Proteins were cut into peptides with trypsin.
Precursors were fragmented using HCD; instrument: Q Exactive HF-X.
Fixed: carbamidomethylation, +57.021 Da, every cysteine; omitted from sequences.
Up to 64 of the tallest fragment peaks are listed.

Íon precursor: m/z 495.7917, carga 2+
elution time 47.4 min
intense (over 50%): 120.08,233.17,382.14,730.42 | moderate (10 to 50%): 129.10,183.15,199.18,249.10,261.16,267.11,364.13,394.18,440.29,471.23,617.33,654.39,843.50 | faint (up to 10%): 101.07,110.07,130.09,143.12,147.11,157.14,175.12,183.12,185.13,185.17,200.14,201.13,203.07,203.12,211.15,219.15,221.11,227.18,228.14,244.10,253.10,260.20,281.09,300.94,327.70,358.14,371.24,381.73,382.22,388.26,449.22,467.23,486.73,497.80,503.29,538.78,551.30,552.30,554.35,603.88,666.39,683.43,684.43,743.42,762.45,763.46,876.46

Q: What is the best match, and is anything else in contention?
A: FLLNDQLK (confidence 0.99)

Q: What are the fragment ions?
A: 101.07: imm. Q, 120.08: imm. F, 129.10: y1-H2O, 130.09: y1-NH3, 147.11: y1, 199.18: internal LL-CO, 200.14: internal LN-CO, 227.18: internal LL, 228.14: internal LN, 233.17: a2, 244.10: internal DQ, 260.20: y2, 261.16: b2, 358.14: internal NDQ, 371.24: y3-NH3, 388.26: y3, 471.23: internal LNDQ, 503.29: y4, 617.33: y5, 730.42: y6, 843.50: y7

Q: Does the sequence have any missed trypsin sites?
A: None.

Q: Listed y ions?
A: y1, y2, y3, y4, y5, y6 and y7.

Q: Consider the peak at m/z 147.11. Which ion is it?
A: The ion at m/z 147.11 is y1, corresponding to the last residue (K), charge 1+.

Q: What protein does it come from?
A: YhaN AAA domain-containing protein (CKN69_08470, A0A7Z8CYC6, Carnobacterium divergens), residues 697 to 704 (other genes whose proteins hold it: 1).